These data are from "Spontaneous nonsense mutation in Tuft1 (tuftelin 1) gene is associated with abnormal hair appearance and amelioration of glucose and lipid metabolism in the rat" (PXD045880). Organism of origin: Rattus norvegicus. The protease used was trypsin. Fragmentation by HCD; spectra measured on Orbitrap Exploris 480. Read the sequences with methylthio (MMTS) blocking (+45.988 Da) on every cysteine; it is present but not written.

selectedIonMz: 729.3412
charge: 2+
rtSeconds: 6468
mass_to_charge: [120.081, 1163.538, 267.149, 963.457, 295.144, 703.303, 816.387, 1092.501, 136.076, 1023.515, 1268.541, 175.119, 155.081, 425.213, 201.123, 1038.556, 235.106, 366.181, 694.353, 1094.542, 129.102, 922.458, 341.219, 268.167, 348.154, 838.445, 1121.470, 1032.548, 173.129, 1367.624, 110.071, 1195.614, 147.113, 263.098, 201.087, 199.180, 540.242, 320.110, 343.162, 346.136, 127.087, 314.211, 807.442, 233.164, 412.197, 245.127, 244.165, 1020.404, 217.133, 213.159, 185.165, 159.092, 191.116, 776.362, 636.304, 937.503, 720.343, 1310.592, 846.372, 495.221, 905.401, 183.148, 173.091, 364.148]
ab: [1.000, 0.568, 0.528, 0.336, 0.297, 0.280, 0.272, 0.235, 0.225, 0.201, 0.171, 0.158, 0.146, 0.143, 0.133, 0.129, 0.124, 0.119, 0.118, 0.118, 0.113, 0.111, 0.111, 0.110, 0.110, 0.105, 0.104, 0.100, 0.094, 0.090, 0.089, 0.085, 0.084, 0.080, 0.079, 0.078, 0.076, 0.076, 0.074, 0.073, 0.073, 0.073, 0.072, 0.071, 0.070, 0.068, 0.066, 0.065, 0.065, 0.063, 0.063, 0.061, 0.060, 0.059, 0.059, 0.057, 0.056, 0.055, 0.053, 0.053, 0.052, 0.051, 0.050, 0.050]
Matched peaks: y1 +R at 175.119, y3 +YS at 425.213, y4 +D at 540.242, y5 +Y at 703.303, y6 +L at 816.387, y7 +F at 963.457, y8 +E at 1092.501, y9 +A at 1163.538, y10 +F at 1310.592, b2 +FF at 295.144, b3 +A at 366.181, b4 +E at 495.221, y2-17 at 245.127, a2 at 267.149, parent-18^2+ at 720.343, AE-28 internal at 173.091, AE internal at 201.087, FAE internal at 348.154, imm F at 120.081, imm Y at 136.076
Call: FFAEFLYDYSR
How sure: confident, 99%
Close rivals: none in contention
Formula: C72H92N14O19
Precursor mass error: +1.0 ppm
Cleavages seen: 9 of 10
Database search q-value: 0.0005
Source protein: Afamin (Afm, P36953)
Neutral mass: 1456.668 Da